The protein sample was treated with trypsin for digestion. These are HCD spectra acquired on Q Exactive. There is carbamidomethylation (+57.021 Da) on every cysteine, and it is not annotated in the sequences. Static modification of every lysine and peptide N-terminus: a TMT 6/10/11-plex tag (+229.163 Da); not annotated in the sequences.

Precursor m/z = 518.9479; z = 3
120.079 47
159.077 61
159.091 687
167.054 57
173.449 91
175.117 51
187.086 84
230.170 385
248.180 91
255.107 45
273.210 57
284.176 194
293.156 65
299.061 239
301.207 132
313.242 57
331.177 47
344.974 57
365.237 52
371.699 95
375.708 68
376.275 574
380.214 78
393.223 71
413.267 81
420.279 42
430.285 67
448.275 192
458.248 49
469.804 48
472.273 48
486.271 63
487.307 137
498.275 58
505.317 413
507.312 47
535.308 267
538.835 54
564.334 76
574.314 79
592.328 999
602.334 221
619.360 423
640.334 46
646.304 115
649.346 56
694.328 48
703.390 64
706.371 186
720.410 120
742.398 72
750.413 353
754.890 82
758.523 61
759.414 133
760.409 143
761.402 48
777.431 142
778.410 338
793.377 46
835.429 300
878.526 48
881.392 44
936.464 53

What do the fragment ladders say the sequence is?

Taking the precursor at m/z 518.9479 with its charge of 3+, we get a neutral mass of 1553.822 Da.

For the y series, read from the C-terminus and start from water plus a proton (19.018):
y1 376.275: +357.257 = K(+229.16)
y2 505.317: +129.042 = E
y3 619.360: +114.043 = N
y4 720.410: +101.050 = T
y5 777.431: +57.021 = G
Between the last y ion and the whole peptide (MH+): 777.40 = an open gap

b series read N-terminus first; origin at a proton (1.007):
b1 301.207: +300.200 = A with the terminal +229.16
b2 448.275: +147.068 = F
b3 535.308: +87.033 = S
b4 592.328: +57.020 = G
b5 778.410: +186.082 = W
b6 835.429: +57.019 = G

Sequence matched: AFSGWGTNEK (theoretical mass 1553.824 Da).

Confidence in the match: 99%
Peak labels: 376.275 -> y1+, 505.317 -> y2+, 619.360 -> y3+, 720.410 -> y4+, 777.431 -> y5+, 301.207 -> b1+, 448.275 -> b2+, 535.308 -> b3+, 592.328 -> b4+, 778.410 -> b5+, 835.429 -> b6+, 487.307 -> y2-H2O+, 602.334 -> y3-NH3+, 759.414 -> y5-H2O+, 380.214 -> y5-H2O++, 574.314 -> b4-H2O+, 273.210 -> a1+, 420.279 -> a2+, 507.312 -> a3+, 564.334 -> a4+, 750.413 -> a5+, 159.077 -> int. GT, 120.079 -> imm F, 159.091 -> imm W, 230.170 -> cleaved tag